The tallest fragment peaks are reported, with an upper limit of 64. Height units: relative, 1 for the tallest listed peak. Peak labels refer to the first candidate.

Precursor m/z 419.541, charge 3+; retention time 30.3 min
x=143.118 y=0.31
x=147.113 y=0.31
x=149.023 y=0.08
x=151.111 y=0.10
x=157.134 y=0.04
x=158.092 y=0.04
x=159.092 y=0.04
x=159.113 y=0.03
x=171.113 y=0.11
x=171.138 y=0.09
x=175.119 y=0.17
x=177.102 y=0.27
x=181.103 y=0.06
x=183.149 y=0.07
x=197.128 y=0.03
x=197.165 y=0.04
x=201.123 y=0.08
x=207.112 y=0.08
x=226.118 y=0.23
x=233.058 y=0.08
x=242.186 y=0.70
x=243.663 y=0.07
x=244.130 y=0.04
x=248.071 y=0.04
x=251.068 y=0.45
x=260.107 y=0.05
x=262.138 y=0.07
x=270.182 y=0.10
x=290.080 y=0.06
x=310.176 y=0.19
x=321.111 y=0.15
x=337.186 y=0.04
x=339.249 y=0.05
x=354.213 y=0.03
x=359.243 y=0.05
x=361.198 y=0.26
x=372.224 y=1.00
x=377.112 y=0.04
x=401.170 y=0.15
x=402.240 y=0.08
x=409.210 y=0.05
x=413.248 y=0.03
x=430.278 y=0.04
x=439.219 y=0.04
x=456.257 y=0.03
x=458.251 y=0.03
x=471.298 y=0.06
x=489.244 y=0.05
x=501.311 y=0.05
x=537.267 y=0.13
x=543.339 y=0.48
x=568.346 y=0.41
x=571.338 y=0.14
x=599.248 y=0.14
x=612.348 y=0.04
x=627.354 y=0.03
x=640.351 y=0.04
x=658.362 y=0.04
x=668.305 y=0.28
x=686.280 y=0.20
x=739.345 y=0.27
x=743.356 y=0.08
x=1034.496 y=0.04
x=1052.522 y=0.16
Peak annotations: 147.113: y1; 177.102: a2; 181.103: b3++; 310.176: y2; 361.198: b3; 377.112: internal SC(+57.02)E; 439.219: y3; 458.251: b4; 543.339: a5; 571.338: b5; 599.248: y4; 640.351: b6-H2O; 658.362: b6; 686.280: y5; 1052.522: y8
Sequence: GFRPLSC(+57.02)EYK (prob. 99%)
Modified residues: carbamidomethylation on C7
Formula: C56H85N15O16S
Intensity explained: 28%
Bonds covered: 8 of 9
Measured neutral mass: 1255.601 Da
Residues whose order the peaks leave open: G1-F2

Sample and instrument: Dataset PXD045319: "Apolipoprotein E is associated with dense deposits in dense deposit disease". Organism(s): Homo sapiens. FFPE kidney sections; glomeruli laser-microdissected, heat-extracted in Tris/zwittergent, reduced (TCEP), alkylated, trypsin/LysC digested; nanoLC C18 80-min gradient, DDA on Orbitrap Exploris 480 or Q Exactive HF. Sample conditions: material: laser-microdissected glomeruli (FFPE kidney biopsy); clinical group: C3 glomerulonephritis. The digest was prepared with trypsin.